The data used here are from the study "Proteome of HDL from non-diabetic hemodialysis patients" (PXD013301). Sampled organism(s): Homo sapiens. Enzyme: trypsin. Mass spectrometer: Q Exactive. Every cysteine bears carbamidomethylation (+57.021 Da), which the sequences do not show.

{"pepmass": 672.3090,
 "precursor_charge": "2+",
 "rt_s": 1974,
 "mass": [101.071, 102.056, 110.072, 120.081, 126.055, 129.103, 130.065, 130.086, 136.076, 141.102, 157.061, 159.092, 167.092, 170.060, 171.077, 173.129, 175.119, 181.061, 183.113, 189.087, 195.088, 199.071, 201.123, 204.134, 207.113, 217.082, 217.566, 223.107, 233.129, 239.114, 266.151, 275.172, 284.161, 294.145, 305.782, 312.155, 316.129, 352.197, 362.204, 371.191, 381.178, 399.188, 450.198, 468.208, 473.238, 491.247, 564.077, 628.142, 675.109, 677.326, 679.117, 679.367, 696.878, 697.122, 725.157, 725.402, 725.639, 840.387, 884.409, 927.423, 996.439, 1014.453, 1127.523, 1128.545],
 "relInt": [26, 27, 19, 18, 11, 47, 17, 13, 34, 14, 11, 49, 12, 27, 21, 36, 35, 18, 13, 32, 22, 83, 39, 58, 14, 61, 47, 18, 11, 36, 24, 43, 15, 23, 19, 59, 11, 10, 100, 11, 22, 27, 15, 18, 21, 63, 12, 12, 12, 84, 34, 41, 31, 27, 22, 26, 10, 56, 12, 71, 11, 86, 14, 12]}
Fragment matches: none
Likeliest peptide: no peptide assigned
Observed mass: 1342.603 Da